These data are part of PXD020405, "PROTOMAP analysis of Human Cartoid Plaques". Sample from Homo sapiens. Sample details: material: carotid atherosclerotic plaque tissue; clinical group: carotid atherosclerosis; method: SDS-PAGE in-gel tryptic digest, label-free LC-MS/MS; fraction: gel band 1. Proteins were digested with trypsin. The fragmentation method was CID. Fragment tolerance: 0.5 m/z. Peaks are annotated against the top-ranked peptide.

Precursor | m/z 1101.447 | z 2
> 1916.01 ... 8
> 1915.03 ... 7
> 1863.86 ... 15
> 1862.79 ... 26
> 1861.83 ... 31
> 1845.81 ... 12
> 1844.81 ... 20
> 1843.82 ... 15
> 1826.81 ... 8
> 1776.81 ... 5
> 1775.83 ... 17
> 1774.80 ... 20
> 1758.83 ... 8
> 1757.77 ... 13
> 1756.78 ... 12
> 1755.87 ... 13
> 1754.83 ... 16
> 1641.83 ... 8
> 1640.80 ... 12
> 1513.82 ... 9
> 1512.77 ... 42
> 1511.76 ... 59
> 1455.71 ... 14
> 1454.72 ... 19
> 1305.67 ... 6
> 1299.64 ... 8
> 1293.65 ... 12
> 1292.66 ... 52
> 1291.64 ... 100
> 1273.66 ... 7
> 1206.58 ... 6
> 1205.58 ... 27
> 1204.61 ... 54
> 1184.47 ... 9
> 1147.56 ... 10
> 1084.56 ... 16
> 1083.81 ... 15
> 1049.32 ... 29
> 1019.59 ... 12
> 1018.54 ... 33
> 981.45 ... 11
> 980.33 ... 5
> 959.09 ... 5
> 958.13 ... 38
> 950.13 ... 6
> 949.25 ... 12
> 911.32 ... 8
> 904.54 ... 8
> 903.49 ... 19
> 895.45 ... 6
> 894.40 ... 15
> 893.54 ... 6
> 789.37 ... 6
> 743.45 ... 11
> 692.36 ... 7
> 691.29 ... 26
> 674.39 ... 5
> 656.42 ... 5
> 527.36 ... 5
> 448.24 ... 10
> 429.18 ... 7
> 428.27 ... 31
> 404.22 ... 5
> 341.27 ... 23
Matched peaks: 341.27: y3; 428.27: y4; 527.36: y5; 656.42: y6; 743.45: y7; 903.49: y8; 1018.54: y9; 1147.56: y10; 1204.61: y11; 1291.64: y12; 1454.72: y13; 1511.76: y14; 1640.80: y15; 1754.83: y16; 1915.03: y17; 958.13: y17++; 448.24: b3; 691.29: b5; 911.32: b7; 1184.47: b10; 1299.64: b11; 1774.80: b15; 1861.83: b16; 1273.66: y12-H2O; 674.39: b5-NH3; 893.54: b7-H2O; 894.40: b7-NH3; 980.33: b8-H2O; 981.45: b8-NH3; 1843.82: b16-H2O; 1844.81: b16-NH3; 429.18: y4 isotope; 692.36: b5 isotope; 895.45: b7-NH3 isotope; 904.54: y8 isotope; 1019.59: y9 isotope; 1205.58: y11 isotope; 1292.66: y12 isotope; 1455.71: y13 isotope; 1512.77: y14 isotope; 1641.83: y15 isotope; 1755.87: y16 isotope; 1775.83: b15 isotope; 1845.81: b16-NH3 isotope; 1862.79: b16 isotope; 1916.01: y17 isotope
First choice: C[+71.0371]IC[+57.0215]NEGYSGEDC[+57.0215]SEVSPPK (prob. 75%); else other (prob. 25%)